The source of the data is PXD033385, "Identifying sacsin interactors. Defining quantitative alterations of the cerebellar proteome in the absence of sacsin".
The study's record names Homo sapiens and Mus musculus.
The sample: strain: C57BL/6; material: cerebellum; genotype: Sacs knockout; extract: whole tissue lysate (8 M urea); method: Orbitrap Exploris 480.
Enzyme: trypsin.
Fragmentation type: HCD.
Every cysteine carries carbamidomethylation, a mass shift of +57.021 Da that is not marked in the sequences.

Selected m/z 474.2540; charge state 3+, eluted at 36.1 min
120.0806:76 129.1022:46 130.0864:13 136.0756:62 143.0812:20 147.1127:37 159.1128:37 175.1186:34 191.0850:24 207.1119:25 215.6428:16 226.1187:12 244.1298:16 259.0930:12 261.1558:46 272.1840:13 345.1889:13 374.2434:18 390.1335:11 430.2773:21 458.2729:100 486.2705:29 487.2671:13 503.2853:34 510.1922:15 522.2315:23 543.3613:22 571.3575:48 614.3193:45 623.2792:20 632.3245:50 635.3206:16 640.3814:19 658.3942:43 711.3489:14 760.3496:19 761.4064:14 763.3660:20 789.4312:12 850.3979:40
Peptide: TRSLISMEEINK - 99%
Mods: none; Elemental formula: C59H105N17O21S; Precursor error: +0.7 ppm; Explained intensity: 58%; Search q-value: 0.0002; Taxon: Mus musculus; Measured neutral mass: 1419.740 Da
Annotated peaks: y(1)-H2O 129.1022, y(1)-NH3 130.0864, y(1) 147.1127, y(2)-NH3 244.1298, EE internal 259.0930, y(2) 261.1558, b(3) 345.1889, y(3) 374.2434, MEE internal 390.1335, a(4) 430.2773, b(4) 458.2729, y(4) 503.2853, a(5) 543.3613, b(5) 571.3575, y(5)-H2O 614.3193, y(5) 632.3245, b(6)-H2O 640.3814, b(6) 658.3942, y(6) 763.3660, b(7) 789.4312, y(7) 850.3979